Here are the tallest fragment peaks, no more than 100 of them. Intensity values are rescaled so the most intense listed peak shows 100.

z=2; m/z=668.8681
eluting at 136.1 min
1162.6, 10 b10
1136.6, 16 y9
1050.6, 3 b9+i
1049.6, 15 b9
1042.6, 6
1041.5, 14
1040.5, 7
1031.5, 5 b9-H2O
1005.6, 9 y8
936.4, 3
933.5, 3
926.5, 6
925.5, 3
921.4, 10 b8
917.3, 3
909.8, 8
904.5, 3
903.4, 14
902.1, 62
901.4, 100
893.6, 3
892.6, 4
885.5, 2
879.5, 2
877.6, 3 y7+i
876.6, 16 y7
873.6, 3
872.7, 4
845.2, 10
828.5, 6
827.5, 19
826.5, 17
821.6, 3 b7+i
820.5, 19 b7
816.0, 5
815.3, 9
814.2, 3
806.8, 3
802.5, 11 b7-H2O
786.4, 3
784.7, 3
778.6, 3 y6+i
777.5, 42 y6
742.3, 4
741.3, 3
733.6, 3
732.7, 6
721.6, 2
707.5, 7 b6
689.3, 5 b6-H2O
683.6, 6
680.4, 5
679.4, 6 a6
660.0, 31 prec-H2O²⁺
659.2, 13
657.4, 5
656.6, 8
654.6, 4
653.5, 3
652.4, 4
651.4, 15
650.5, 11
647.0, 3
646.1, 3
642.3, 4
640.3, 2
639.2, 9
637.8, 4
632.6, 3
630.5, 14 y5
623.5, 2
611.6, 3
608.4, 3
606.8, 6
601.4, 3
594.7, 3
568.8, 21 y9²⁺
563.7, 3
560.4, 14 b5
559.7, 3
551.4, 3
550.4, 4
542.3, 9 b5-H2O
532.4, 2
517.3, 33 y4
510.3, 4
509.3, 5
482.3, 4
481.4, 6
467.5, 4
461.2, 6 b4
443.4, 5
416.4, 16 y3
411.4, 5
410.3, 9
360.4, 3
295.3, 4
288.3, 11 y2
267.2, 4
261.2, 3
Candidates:
* TVMEVFLTQLR: 0.99
Formula: C60H101N15O17S
Backbone bonds with an ion: 9 of 10
Observed mass: 1335.722 Da

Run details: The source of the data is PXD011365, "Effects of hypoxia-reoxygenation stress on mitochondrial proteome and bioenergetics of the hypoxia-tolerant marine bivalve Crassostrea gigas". Taxonomy: Magallana gigas. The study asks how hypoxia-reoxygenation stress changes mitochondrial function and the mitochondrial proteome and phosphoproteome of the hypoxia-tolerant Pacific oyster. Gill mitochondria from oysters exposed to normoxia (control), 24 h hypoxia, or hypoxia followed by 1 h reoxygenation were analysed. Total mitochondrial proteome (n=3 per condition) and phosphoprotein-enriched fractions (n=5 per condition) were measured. Recorded for this sample: material: gill mitochondria; extract: phosphoprotein-enriched mitochondrial proteins. The enzyme used for digestion was trypsin. The technique used to fragment the peptides was CID. Fragments were measured at unit resolution, so match them within 0.5 m/z.